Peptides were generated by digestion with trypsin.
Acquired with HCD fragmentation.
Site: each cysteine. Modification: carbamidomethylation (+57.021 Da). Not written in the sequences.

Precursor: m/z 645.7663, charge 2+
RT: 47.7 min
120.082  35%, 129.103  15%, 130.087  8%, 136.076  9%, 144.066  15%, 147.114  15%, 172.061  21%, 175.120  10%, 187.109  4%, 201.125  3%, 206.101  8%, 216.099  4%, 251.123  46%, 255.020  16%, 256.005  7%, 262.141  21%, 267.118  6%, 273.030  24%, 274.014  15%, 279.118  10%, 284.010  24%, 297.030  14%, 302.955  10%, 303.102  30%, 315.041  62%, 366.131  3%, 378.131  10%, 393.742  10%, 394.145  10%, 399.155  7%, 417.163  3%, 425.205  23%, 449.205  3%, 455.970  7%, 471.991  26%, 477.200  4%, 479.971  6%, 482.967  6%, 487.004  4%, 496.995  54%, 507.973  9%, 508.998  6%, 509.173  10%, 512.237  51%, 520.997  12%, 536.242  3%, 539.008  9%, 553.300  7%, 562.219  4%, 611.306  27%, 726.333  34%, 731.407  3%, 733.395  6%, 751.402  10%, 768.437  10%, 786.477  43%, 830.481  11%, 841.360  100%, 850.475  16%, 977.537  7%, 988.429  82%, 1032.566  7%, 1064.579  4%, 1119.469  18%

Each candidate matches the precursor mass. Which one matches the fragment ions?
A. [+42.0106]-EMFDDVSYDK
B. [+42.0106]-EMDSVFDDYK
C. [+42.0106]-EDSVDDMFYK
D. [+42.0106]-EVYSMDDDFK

(A)
Matches among the b and y ions: 11 for A, 6 for B, 3 for C and 3 for D.

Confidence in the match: near certain, 99%
Matched peaks: 147.114 y1; 262.141 y2; 425.205 y3; 512.237 y4; 611.306 y5; 726.333 y6; 841.360 y7; 988.429 y8; 1119.469 y9; 172.061 b1; 303.102 b2; 129.103 y1-H2O; 130.087 y1-NH3; 144.066 a1; 187.109 VS internal; 251.123 MF-CO internal; 279.118 MF internal; 366.131 SYD internal; 378.131 FDD internal; 394.145 MFD internal; 417.163 DDVS internal; 477.200 FDDV internal; 509.173 MFDD internal; 120.082 Imm-F; 136.076 Imm-Y